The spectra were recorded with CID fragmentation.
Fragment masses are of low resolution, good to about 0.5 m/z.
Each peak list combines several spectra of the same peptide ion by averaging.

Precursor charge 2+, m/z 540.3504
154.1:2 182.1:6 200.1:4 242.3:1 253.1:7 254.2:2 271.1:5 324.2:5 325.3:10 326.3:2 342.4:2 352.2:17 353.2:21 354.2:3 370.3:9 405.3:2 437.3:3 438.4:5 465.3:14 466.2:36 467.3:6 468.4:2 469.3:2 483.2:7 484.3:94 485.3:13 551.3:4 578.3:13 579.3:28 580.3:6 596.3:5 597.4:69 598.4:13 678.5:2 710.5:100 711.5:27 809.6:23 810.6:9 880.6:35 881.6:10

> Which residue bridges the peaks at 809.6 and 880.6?
Measured gap 71.0 versus residue mass 71.0: a match to alanine (A).

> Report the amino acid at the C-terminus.
It is arginine (R).

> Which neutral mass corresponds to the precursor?
By the relation M = (m/z − 1.00728) × 2, M is 1078.686 Da.

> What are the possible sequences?
QAAVLIPIVR
P(correct): 0.99
Runners-up: none

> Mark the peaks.
182.1 b2-H2O
200.1 b2
253.1 b3-H2O
271.1 b3
352.2 b4-H2O
353.2 b4-NH3
354.2 b4-NH3 isotope
370.3 b4
465.3 b5-H2O
466.2 y4-H2O or b5-NH3
483.2 b5
484.3 y4
485.3 y4 isotope
578.3 b6-H2O
579.3 b6-NH3
596.3 b6
597.4 y5
598.4 y5 isotope
710.5 y6
711.5 y6 isotope
809.6 y7
810.6 y7 isotope
880.6 y8
881.6 y8 isotope

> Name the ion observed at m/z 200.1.
m/z: 200.1 | Ion: b2 | Description: the first 2 residues (QA), charge 1+

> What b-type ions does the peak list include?
b2, b3, b4, b5 and b6.

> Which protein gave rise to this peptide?
Uncharacterized Nudix hydrolase NudL (nudL, P43337), residues 31 to 40.